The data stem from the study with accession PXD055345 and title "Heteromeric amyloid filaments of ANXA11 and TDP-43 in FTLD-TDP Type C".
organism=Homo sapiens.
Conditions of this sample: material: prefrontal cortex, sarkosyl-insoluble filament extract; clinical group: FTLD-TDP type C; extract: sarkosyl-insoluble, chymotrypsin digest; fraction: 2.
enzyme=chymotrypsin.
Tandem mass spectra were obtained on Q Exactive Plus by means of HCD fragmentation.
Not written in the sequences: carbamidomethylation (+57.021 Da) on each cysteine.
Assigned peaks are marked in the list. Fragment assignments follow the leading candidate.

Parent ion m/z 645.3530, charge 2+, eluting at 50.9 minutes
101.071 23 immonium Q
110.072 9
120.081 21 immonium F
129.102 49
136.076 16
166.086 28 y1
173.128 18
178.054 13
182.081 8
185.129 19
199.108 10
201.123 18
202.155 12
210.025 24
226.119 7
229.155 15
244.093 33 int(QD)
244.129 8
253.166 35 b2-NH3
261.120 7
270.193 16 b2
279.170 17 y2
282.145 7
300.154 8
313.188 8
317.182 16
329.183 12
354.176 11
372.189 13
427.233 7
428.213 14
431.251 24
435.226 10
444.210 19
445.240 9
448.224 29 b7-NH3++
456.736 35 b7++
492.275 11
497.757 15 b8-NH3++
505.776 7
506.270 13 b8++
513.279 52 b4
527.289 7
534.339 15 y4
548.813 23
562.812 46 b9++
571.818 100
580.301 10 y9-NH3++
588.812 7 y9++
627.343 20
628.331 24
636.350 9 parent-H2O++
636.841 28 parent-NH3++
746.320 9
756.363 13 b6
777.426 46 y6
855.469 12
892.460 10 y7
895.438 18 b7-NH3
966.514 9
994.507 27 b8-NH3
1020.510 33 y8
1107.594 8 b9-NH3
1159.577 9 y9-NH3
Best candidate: IRQDNERVLF
Confidence: almost certain
Modified residues: none | Calculated mass: 1288.6888 Da | Precursor mass error: +2.1 ppm | Explained intensity: 49% | Cleavages seen: 8 of 9 | Species: Homo sapiens | Measured neutral mass: 1288.691 Da | Order taken from the database: N5-E6